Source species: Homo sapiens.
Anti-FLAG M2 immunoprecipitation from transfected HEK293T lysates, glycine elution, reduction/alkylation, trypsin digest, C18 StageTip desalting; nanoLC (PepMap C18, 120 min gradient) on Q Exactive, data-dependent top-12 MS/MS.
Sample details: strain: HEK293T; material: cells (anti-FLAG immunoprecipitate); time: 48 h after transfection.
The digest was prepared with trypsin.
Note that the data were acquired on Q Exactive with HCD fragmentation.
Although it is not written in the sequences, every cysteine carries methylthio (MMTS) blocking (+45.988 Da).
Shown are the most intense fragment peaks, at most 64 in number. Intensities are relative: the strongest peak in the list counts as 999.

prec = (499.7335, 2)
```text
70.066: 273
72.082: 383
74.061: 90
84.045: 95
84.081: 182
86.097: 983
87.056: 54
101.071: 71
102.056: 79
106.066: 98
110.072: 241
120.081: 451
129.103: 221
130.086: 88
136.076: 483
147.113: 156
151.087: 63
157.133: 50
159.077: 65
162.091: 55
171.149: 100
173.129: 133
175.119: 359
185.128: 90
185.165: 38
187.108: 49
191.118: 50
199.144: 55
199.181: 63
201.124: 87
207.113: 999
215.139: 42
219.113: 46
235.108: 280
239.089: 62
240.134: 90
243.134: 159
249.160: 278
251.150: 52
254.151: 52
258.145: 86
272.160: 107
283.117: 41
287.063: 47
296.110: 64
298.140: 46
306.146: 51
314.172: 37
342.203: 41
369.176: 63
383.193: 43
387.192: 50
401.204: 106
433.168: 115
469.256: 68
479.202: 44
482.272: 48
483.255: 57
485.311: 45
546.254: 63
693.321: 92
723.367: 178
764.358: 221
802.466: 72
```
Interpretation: SFAFLHCK
Confidence in the match: 99%
Other candidates: none
Modifications: only the fixed ones | Molecular formula: C46H67N11O10S2 | Monoisotopic mass: 997.4514 Da | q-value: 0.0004 | From protein: Transcription elongation factor SPT5 (SUPT5H, O00267) | Organism: Homo sapiens | Neutral mass: 997.452 Da
Explained peaks:
- Imm-K-NH3, 84.081
- Imm-L/I, 86.097
- Imm-H, 110.072
- Imm-F, 120.081
- y1-H2O, 129.103
- y1-NH3, 130.086
- y1, 147.113
- internal FA-CO, 191.118
- a2, 207.113
- internal FA, 219.113
- b2, 235.108
- internal LH, 251.150
- internal HC, 287.063
- y2, 296.110
- b3, 306.146
- y3, 433.168
- internal AFLH, 469.256
- y4, 546.254
- y5, 693.321
- y6, 764.358